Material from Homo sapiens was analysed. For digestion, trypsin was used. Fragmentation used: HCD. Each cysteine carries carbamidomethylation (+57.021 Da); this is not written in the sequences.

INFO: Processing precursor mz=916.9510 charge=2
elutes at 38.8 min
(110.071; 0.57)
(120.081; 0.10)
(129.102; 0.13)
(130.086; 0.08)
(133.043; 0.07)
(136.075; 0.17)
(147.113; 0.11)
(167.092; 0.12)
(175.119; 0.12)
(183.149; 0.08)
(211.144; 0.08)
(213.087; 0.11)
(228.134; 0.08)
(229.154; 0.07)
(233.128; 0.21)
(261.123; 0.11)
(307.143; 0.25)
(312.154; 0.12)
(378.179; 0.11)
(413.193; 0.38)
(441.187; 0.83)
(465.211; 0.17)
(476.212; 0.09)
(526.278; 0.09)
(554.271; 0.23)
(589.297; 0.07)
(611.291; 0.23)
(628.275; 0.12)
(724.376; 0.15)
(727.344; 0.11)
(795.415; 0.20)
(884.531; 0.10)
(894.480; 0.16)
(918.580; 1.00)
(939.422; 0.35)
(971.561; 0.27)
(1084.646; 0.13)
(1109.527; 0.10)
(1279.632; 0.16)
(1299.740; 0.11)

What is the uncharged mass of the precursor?
1831.887 Da, which is the difference m/z − 1.00728 multiplied by 2.

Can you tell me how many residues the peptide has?
The peptide has 17 residues.

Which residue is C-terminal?
Lysine, symbol K.

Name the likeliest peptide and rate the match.
#1 [Acetyl]-GFGHIGIAVPDVYSACK | 99%

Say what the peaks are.
imm H at 110.071; imm F at 120.081; y1-H2O at 129.102; y1-NH3 at 130.086; imm C(cam) at 133.043; imm Y at 136.075; y1 at 147.113; PD internal at 213.087; y2 at 307.143; VPD internal at 312.154; y3 at 378.179; a4 at 413.193; b4 at 441.187; y4 at 465.211; a5 at 526.278; b5 at 554.271; b6 at 611.291; y5 at 628.275; b7 at 724.376; y6 at 727.344; b8 at 795.415; b9 at 894.480; y8 at 939.422; y10 at 1109.527; y12 at 1279.632

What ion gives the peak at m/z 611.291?
Ion b6 is the peak at m/z 611.291: the first 6 residues (GFGHIG), charge 1+.

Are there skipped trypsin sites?
No site was missed.

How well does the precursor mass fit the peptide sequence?
From the calculated m/z, 916.9536, an error of -2.9 ppm follows.

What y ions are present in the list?
y1, y2, y3, y4, y5, y6, y8, y10 and y12.